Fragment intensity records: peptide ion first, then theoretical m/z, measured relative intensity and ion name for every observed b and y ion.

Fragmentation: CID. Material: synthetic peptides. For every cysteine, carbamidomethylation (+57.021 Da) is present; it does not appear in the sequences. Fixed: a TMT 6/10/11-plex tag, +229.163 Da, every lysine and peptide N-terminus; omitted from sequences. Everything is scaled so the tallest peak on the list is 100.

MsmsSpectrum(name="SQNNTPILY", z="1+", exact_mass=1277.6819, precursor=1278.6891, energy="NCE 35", peaks=[(445.26,3.0,"b2"),(505.30,1.0,"y4"),(559.30,7.0,"b3"),(673.35,25.0,"b4"),(774.39,68.0,"b5"),(871.45,4.0,"b6"),(962.49,1.0,"y8"),(984.53,54.0,"b7"),(1097.62,100.0,"b8")])

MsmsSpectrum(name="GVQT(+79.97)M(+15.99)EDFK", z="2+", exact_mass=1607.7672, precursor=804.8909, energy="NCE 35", peaks=[(287.19,3.0,"b1"),(376.28,18.0,"y1"),(386.26,10.0,"b2"),(514.32,14.0,"b3"),(523.34,100.0,"y2"),(638.37,16.0,"y3"),(695.33,4.0,"b4"),(767.41,11.0,"y4"),(914.45,42.0,"y5"),(971.41,9.0,"b6"),(1086.44,51.0,"b7"),(1095.46,3.0,"y6"),(1233.51,6.0,"b8"),(1322.59,1.0,"y8")])

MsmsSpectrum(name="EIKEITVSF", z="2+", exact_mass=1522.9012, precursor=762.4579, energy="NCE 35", peaks=[(253.12,2.0,"y2"),(359.21,8.0,"b1"),(472.30,4.0,"b2"),(479.80,39.0,"b4^2"),(536.34,42.0,"b5^2"),(566.32,1.0,"y5"),(586.87,93.0,"b6^2"),(636.40,100.0,"b7^2"),(679.92,69.0,"b8^2"),(829.55,2.0,"b3"),(958.60,6.0,"b4"),(1052.62,6.0,"y7"),(1071.68,8.0,"b5"),(1165.70,8.0,"y8"),(1172.73,4.0,"b6"),(1271.80,1.0,"b7")])

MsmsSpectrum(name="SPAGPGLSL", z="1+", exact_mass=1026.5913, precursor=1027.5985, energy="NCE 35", peaks=[(317.20,7.0,"b1"),(485.29,22.0,"b3"),(486.29,13.0,"y5"),(542.31,30.0,"b4"),(543.31,15.0,"y6"),(614.35,2.0,"y7"),(639.37,1.0,"b5"),(696.39,19.0,"b6"),(711.40,100.0,"y8"),(809.47,68.0,"b7"),(896.50,52.0,"b8")])

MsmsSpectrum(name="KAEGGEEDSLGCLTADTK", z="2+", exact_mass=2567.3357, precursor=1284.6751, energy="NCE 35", peaks=[(376.28,5.4,"y1"),(477.32,78.4,"y2"),(587.43,21.6,"b1"),(592.35,10.8,"y3"),(658.47,10.8,"b2"),(663.39,8.1,"y4"),(764.44,16.2,"y5"),(787.51,35.1,"b3"),(844.53,8.1,"b4"),(846.42,5.4,"b12^2"),(862.91,2.7,"y14^2"),(877.52,10.8,"y6"),(901.55,5.4,"b5"),(902.96,2.7,"b13^2"),(953.49,2.7,"b14^2"),(989.00,5.4,"b15^2"),(1030.59,21.6,"b6"),(1037.55,10.8,"y7"),(1046.52,27.0,"b16^2"),(1094.57,29.7,"y8"),(1097.04,5.4,"b17^2"),(1159.64,24.3,"b7"),(1207.66,18.9,"y9"),(1274.66,67.6,"b8"),(1294.69,100.0,"y10"),(1361.69,8.1,"b9"),(1409.71,16.2,"y11"),(1474.78,21.6,"b10"),(1531.80,13.5,"b11"),(1538.76,18.9,"y12"),(1667.80,2.7,"y13"),(1691.83,8.1,"b12"),(1724.82,5.4,"y14"),(1781.84,35.1,"y15"),(1804.92,16.2,"b13"),(1905.96,8.1,"b14"),(1910.89,8.1,"y16"),(1977.00,16.2,"b15"),(1981.92,21.6,"y17")])

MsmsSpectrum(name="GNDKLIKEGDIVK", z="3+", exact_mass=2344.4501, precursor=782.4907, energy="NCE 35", peaks=[(376.28,29.0,"y1"),(401.23,2.0,"b2"),(437.26,2.0,"b4^2"),(475.34,11.0,"y2"),(493.81,5.0,"b5^2"),(516.26,32.0,"b3"),(550.35,7.0,"b6^2"),(588.43,60.0,"y3"),(623.89,10.0,"y7^2"),(680.43,8.0,"y8^2"),(703.46,8.0,"y4"),(728.98,27.0,"b7^2"),(736.98,3.0,"y9^2"),(760.48,43.0,"y5"),(793.50,18.0,"b8^2"),(822.01,6.0,"b9^2"),(873.52,3.0,"b4"),(879.52,100.0,"b10^2"),(889.52,11.0,"y6"),(915.61,55.0,"y10^2"),(936.06,16.0,"b11^2"),(973.12,3.0,"y11^2"),(985.60,21.0,"b12^2"),(986.60,11.0,"b5"),(1030.14,3.0,"y12^2"),(1099.69,5.0,"b6"),(1246.78,6.0,"y7"),(1359.86,2.0,"y8"),(1585.99,1.0,"b8")])

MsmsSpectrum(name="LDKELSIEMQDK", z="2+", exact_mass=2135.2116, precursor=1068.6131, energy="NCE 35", peaks=[(343.25,3.0,"b1"),(376.28,57.0,"y1"),(458.28,20.0,"b2"),(491.30,8.0,"y2"),(540.28,1.0,"y7^2"),(572.85,1.0,"b6^2"),(619.36,6.0,"y3"),(693.92,3.0,"b8^2"),(750.40,30.0,"y4"),(759.44,2.0,"b9^2"),(815.54,10.0,"b3"),(823.47,7.0,"b10^2"),(839.98,100.0,"y10^2"),(879.44,22.0,"y5"),(880.98,36.0,"b11^2"),(897.49,12.0,"y11^2"),(944.58,19.0,"b4"),(992.53,8.0,"y6"),(1057.67,8.0,"b5"),(1079.56,12.0,"y7"),(1144.70,10.0,"b6"),(1192.64,23.0,"y8"),(1257.78,10.0,"b7"),(1321.69,9.0,"y9"),(1386.82,25.0,"b8"),(1517.86,6.0,"b9"),(1645.92,6.0,"b10"),(1678.94,19.0,"y10"),(1760.95,67.0,"b11"),(1793.97,3.0,"y11")])

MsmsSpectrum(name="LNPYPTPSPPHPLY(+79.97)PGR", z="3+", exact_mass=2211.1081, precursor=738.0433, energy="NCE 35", peaks=[(329.19,11.0,"y3"),(343.25,4.0,"b1"),(391.68,8.0,"y6^2"),(457.30,18.0,"b2"),(460.21,20.0,"y7^2"),(508.74,8.0,"y8^2"),(554.35,3.0,"b3"),(557.27,100.0,"y9^2"),(572.22,6.0,"y4"),(600.78,6.0,"y10^2"),(649.31,27.0,"y11^2"),(685.31,5.0,"y5"),(699.83,17.0,"y12^2"),(715.89,60.0,"b11^2"),(717.41,75.0,"b4"),(748.36,4.0,"y13^2"),(764.41,2.0,"b12^2"),(782.36,44.0,"y6"),(814.47,2.0,"b5"),(820.95,5.0,"b13^2"),(829.89,3.0,"y14^2"),(878.42,4.0,"y15^2"),(915.51,33.0,"b6"),(919.42,6.0,"y7"),(935.44,3.0,"y16^2"),(942.47,19.0,"b14^2"),(990.99,2.0,"b15^2"),(1012.57,1.0,"b7"),(1016.47,14.0,"y8"),(1019.51,6.0,"b16^2"),(1099.60,41.0,"b8"),(1113.52,9.0,"y9"),(1200.56,3.0,"y10"),(1297.61,7.0,"y11"),(1495.71,2.0,"y13")])